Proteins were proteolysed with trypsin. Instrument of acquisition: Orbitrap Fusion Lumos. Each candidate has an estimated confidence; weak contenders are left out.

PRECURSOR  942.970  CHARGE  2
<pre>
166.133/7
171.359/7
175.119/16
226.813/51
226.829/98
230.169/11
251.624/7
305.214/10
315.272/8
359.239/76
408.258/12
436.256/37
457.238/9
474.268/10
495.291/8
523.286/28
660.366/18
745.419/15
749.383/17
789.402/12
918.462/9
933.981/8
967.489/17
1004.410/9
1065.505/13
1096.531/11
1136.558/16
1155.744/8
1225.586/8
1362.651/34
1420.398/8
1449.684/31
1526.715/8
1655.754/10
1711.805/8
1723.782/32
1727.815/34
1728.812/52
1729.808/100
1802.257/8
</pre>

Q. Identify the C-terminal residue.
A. R, that is, arginine.

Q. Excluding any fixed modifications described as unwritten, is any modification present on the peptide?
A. Yes. The peptide carries the following: a TMTpro tag on the N-terminus.

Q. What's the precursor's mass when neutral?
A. The m/z less the proton mass (1.00728), all multiplied by 2, is 1883.925 Da.

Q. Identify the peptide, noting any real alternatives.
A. [+304.2071]-MSPEAFEESVDAIR
Probability correct: 0.99

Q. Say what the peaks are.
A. y1 175.12 | cleaved tag 305.21 | y3 359.24 | a1 408.26 | b1 436.26 | y4-NH3 457.24 | y4 474.27 | a2 495.29 | b2 523.29 | y6 660.37 | b4 749.38 | y7 789.40 | y8 918.46 | b6 967.49 | b7 1096.53 | y10 1136.56 | b8 1225.59 | y12 1362.65 | y13 1449.68 | b11 1526.72

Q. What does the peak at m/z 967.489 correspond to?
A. mz=967.489; ion=b6; description=the first 6 residues (MSPEAF), charge 1+

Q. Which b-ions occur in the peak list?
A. b1, b2, b4, b6, b7, b8 and b11.

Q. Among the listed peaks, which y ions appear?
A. y1, y3, y4, y6, y7, y8, y10, y12 and y13.